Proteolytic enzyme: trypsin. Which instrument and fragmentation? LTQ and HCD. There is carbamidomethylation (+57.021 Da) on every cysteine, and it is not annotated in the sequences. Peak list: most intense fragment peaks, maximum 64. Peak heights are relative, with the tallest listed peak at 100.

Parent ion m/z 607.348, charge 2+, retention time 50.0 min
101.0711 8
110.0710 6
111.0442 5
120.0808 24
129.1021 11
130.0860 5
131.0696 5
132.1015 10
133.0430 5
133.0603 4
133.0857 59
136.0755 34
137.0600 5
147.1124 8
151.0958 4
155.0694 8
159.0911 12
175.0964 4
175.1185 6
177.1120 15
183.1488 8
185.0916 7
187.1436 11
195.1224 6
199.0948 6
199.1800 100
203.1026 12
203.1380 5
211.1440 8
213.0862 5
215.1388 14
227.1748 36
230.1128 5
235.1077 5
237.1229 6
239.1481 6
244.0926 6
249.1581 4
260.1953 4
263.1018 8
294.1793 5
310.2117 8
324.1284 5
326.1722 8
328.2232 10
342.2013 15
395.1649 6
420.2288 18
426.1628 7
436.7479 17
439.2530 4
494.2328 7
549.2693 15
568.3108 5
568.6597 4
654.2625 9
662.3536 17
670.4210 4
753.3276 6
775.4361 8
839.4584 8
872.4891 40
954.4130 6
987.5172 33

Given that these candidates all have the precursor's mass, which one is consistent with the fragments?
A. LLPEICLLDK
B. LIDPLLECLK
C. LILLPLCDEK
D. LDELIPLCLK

Option: B; peptide: LIDPLLECLK. Totals of matched b and y ions: 4 for A, 12 for B, 3 for C and 3 for D.

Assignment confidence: confident, 99%
Assigned peaks: y1-18 129.10 | y1-17 130.09 | imm. C(cam) 133.04 | y1 147.11 | int(PL-28) 183.15 | int(DP-28) 185.09 | a2 199.18 | int(PL) 211.14 | int(DP) 213.09 | b2 227.17 | y2 260.20 | int(IDP) 326.17 | b3 342.20 | y3 420.23 | y7(2+) 436.75 | b4 439.25 | y4 549.27 | y5 662.35 | y6 775.44 | y7 872.49 | y8 987.52